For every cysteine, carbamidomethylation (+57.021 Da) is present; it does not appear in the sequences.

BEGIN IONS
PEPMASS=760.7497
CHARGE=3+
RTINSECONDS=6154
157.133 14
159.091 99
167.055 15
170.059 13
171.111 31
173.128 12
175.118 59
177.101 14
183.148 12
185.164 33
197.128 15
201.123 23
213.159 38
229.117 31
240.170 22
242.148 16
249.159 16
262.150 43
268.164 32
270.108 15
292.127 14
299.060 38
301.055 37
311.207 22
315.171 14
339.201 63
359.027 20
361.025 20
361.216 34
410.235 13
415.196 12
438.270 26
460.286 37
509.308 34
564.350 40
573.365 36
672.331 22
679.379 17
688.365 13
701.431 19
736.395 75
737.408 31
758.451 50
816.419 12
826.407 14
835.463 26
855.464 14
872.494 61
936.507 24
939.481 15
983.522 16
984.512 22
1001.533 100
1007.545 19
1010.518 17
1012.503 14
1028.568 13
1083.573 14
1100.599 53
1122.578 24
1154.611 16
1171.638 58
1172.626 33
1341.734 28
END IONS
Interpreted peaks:
175.118 → y(1)
262.150 → y(2)
361.216 → y(3)
460.286 → y(4)
573.365 → y(5)
701.431 → y(6)
758.451 → y(7)
872.494 → y(8)
1001.533 → y(9)
1100.599 → y(10)
1171.638 → y(11)
1341.734 → y(13)
229.117 → b(2)
415.196 → b(3)
672.331 → b(6)
826.407 → b(8)
939.481 → b(9)
1010.518 → b(10)
855.464 → y(8)-NH3
983.522 → y(9)-H2O
984.512 → y(9)-NH3
1083.573 → y(10)-NH3
1154.611 → y(11)-NH3
201.123 → a(2)
171.111 → int. VA
185.164 → int. IV-CO
213.159 → int. IV
242.148 → int. QI
268.164 → int. VAP
339.201 → int. APGI
438.270 → int. PGIAV
509.308 → int. PGIAVA
159.091 → immonium W
Candidate peptides:
#1 LDWSVAPGIAVAVENGQIVVSR (0.99)
Mods: none
Chemical formula: C102H166N28O31
Error: -0.0 ppm
Cleavages seen: 17 of 21
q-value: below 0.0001
Protein: Large ribosomal subunit protein uL6 (rplF, A0A0K2G9V7)
Protein positions: 33-54
Species: Nitrospira moscoviensis

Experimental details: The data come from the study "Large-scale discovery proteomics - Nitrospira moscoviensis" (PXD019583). The sample was taken from Nitrospira moscoviensis. Recorded for this sample: run type: fraction series; strain: M-1; genome: NZ_CP011801.1; material: cells; medium: NOB mineral salts medium with nitrite; setting: membrane bioreactor, steady state; extract: soluble protein fraction, high pH reversed-phase fractionated; fraction: high pH fraction 6. The digest was prepared with trypsin. Acquisition was done on Q Exactive.